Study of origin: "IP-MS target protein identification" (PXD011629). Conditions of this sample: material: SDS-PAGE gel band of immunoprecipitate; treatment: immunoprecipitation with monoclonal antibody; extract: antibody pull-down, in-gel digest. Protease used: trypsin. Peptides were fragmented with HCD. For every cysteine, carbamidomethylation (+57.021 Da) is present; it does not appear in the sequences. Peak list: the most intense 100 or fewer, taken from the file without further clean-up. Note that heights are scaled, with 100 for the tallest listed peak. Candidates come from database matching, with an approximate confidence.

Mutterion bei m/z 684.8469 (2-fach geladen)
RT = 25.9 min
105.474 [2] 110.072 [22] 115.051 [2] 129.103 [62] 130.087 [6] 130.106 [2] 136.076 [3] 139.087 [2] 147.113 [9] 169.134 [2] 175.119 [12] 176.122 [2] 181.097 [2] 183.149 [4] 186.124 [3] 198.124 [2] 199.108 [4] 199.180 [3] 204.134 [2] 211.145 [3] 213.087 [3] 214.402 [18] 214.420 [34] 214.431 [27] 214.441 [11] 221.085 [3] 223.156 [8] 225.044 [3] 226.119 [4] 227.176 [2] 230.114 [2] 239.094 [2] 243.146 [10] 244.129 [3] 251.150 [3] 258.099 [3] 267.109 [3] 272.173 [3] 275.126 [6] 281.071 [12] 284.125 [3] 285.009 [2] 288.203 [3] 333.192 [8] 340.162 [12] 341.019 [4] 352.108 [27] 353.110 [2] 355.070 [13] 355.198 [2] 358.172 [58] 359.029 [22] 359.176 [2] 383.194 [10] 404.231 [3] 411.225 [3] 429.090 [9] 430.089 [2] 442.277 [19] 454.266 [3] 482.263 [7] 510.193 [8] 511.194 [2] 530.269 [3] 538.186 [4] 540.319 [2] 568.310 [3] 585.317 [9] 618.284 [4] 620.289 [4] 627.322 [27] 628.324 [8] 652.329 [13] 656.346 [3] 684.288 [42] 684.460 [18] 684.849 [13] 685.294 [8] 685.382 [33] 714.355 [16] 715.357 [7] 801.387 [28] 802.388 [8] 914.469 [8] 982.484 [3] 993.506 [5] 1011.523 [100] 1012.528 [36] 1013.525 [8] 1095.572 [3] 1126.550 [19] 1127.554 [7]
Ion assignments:
- 115.051: b2
- 175.119: y1
- 176.122: y1 isotope
- 183.149: int. PL-CO
- 186.124: int. GK
- 211.145: int. PL
- 213.087: int. DP
- 226.119: b3-NH3
- 243.146: b3
- 244.129: int. KD
- 340.162: b4-H2O
- 358.172: b4
- 359.176: b4 isotope
- 454.266: int. KDPL
- 482.263: int. PLSSP
- 530.269: y6
- 540.319: a6
- 568.310: b6
- 627.322: y7
- 628.324: y7 isotope
- 684.849: parent(2+)
- 714.355: y8
- 715.357: y8 isotope
- 801.387: y9
- 802.388: y9 isotope
- 914.469: y10
- 993.506: y11-H2O
- 1011.523: y11
- 1012.528: y11 isotope
- 1013.525: y11 2nd isotope
- 1126.550: y12
- 1127.554: y12 isotope
Best match: GGKDPLSSPGGPGSR
Probability correct: 99%
Also possible: none in contention
Molecular formula: C56H93N19O21; Error: -0.1 ppm; Protein: Echinoderm microtubule-associated protein-like 3 (EML3, Q32P44); Protein's organism: Homo sapiens; Precursor neutral mass: 1367.679 Da; Order taken from the database: G10-S14